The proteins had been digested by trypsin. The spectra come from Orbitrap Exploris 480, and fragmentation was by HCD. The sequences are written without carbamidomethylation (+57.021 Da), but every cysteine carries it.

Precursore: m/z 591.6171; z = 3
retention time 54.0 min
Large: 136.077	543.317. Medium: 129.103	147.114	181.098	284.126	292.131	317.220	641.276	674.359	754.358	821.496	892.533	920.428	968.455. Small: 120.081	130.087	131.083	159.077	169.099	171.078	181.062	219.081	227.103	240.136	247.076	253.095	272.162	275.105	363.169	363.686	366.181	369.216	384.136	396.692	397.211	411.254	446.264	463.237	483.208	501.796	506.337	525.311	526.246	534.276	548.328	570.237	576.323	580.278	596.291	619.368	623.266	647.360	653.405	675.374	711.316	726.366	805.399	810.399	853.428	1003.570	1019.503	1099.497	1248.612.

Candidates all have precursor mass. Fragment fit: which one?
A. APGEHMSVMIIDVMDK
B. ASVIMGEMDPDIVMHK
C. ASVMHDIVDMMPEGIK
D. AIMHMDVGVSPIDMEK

It's C: ASVMHDIVDMMPEGIK.

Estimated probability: 0.99
Assignments:
* 129.103 = y1-H2O+
* 130.087 = y1-NH3+
* 131.083 = a2+
* 147.114 = y1+
* 159.077 = b2+
* 219.081 = internal DM-CO
* 227.103 = internal PE
* 240.136 = b3-H2O+
* 247.076 = internal DM
* 253.095 = internal HD
* 272.162 = y5++
* 284.126 = internal PEG
* 317.220 = y3+
* 366.181 = internal HDI
* 384.136 = internal MHD
* 397.211 = internal PEGI
* 446.264 = y4+
* 483.208 = internal VMHD
* 525.311 = y5-H2O+
* 526.246 = b5+
* 543.317 = y5+
* 623.266 = b6-H2O+
* 641.276 = b6+
* 674.359 = y6+
* 726.366 = a7+
* 754.358 = b7+
* 805.399 = y7+
* 853.428 = b8+
* 920.428 = y8+
* 968.455 = b9+
* 1019.503 = y9+
* 1099.497 = b10+